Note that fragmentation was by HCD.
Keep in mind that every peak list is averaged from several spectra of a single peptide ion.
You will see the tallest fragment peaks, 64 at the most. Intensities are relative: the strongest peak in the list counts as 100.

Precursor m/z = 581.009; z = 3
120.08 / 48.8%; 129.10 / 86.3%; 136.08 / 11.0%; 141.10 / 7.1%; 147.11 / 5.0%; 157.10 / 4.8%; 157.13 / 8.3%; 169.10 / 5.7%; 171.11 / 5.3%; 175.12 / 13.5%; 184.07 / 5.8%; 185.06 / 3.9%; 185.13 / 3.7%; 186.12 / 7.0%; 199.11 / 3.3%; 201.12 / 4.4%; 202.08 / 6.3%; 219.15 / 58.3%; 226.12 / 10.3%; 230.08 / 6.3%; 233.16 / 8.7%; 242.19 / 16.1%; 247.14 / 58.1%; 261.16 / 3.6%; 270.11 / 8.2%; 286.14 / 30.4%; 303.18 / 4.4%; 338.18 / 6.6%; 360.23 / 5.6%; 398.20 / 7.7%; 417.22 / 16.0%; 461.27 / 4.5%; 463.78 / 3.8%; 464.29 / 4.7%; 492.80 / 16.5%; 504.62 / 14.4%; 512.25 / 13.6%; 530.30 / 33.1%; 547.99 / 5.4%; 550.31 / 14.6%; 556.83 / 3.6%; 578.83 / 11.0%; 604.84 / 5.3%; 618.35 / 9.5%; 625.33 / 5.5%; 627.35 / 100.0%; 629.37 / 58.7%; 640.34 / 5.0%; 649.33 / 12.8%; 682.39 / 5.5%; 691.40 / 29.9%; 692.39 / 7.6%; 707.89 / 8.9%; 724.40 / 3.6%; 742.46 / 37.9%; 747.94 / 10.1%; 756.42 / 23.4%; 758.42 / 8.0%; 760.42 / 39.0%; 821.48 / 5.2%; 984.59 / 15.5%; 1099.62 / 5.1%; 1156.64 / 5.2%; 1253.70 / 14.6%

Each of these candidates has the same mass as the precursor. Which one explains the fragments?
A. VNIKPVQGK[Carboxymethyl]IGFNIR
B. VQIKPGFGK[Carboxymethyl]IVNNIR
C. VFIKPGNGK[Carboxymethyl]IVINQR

Best fit: C
Matched b and y ion counts: 3 for A, 2 for B and 18 for C.

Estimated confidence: 99%
Identified fragments: [(175.12, "y1"), (303.18, "y2"), (417.22, "y3"), (530.30, "y4"), (629.37, "y5"), (742.46, "y6"), (1099.62, "y9"), (550.31, "y9++"), (1156.64, "y10"), (578.83, "y10++"), (1253.70, "y11"), (627.35, "y11++"), (691.40, "y12++"), (461.27, "y12+++"), (747.94, "y13++"), (821.48, "y14++"), (547.99, "y14+++"), (247.14, "b2"), (360.23, "b3"), (556.83, "b10++"), (219.15, "a2"), (233.16, "int. FI-CO"), (242.19, "int. IK"), (261.16, "int. FI"), (512.25, "int. PGNGK[Carboxymethyl]"), (625.33, "int. PGNGK[Carboxymethyl]I"), (120.08, "imm. F")]